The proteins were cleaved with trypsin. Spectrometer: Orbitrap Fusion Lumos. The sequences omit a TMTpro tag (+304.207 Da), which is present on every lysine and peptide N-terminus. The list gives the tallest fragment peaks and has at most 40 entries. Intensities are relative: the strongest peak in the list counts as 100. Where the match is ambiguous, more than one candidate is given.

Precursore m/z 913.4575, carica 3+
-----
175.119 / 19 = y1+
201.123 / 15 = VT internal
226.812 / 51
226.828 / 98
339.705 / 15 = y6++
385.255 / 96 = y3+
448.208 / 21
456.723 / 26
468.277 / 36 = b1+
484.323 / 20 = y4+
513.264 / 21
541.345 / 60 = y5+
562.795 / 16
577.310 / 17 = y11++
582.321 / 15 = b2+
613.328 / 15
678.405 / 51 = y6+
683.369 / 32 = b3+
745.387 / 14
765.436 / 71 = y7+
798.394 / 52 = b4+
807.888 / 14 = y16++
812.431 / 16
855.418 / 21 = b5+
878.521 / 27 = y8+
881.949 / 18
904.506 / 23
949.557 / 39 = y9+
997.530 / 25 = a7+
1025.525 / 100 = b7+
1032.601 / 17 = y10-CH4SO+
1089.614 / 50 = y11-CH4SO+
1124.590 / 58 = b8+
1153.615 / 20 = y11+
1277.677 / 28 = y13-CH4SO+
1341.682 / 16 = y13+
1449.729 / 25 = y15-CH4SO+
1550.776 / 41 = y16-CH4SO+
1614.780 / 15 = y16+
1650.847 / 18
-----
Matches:
1) YNTN[Deamidated]GGIVTGDGMGM[Oxidation]ALSHGVPLR [0.98]
Molecular formula: C110[13C]7H189N31[15N]2O38S2; Calculated mass: 2737.3488 Da; Error: +0.7 ppm; Matched intensity: 75%; Measured neutral mass: 2737.351 Da